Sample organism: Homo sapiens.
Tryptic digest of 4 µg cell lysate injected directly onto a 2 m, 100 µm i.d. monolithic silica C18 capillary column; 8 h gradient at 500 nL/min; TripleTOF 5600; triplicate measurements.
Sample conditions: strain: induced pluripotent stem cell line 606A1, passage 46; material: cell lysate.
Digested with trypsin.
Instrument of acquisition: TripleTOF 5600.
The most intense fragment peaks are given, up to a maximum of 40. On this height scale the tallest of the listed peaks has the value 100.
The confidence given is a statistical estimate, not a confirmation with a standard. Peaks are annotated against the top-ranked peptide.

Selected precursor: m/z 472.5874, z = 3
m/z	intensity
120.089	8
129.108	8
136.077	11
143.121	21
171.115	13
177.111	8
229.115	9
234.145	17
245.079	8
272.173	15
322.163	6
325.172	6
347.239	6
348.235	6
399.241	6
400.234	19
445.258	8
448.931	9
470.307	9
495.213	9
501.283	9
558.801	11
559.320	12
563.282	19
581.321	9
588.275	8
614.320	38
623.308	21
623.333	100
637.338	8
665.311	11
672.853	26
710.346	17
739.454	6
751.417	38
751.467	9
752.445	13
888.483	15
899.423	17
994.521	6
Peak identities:
171.12 → b2
229.12 → int(VE)
234.15 → y2
495.21 → int(EDIH)
501.28 → y9^2+
558.80 → y10^2+
581.32 → y5
614.32 → y11-H2O^2+
623.33 → y11^2+
665.31 → b6
672.85 → y12^2+
751.42 → y7
888.48 → y8
Possible peptides:
- AVEDIHGLFSLSK: 90%
Modified residues: none; Elemental formula: C64H102N16O20; Calculated monoisotopic mass: 1414.7456 Da; Precursor error: -3.7 ppm